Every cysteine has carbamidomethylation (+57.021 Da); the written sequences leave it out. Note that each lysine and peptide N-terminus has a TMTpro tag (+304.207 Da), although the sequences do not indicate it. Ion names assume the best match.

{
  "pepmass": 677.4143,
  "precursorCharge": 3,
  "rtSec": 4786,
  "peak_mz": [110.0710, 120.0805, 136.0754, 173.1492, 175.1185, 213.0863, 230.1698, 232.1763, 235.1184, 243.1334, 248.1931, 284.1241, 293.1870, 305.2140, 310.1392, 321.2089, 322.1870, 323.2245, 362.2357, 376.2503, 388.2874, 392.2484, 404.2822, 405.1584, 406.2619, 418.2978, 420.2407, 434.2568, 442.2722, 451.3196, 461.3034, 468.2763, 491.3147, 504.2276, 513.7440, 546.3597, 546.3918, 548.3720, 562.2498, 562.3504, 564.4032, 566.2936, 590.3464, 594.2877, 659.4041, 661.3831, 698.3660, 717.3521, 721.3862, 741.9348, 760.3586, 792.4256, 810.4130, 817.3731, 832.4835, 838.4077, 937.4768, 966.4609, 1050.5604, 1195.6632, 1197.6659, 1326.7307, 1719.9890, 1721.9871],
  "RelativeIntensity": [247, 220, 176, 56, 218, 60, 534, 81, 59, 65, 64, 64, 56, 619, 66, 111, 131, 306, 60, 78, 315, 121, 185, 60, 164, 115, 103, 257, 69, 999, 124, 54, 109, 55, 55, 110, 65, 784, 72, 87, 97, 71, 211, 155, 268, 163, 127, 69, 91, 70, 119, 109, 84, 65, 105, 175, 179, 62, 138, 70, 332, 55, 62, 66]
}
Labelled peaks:
mz,ion
451.32,y1 +K
548.37,y2 +P
434.26,b1 +E
594.29,b2 +C
838.41,b4 +PF
937.48,b5 +V
1050.56,b6 +I
741.93,b7²⁺ +K
406.26,a1
566.29,a2
810.41,a4
405.16,internal-CPF
504.23,internal-CPFV
120.08,F immonium
305.21,intact tag
Plausible peptides:
- ECPFVIKPK - 99%
Mods: only the fixed ones
Calculated mass: 2029.2216 Da
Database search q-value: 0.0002
Taxon: Mus musculus
Measured neutral mass: 2029.221 Da
Order not fixed by the main ion series: P3-F4

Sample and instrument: The sample was taken from Mus musculus. Sample conditions: material: chondrocytes; extract: total protein (unenriched); fraction: 05. For digestion, trypsin was used. The experiment used Orbitrap Fusion Lumos as its mass spectrometer.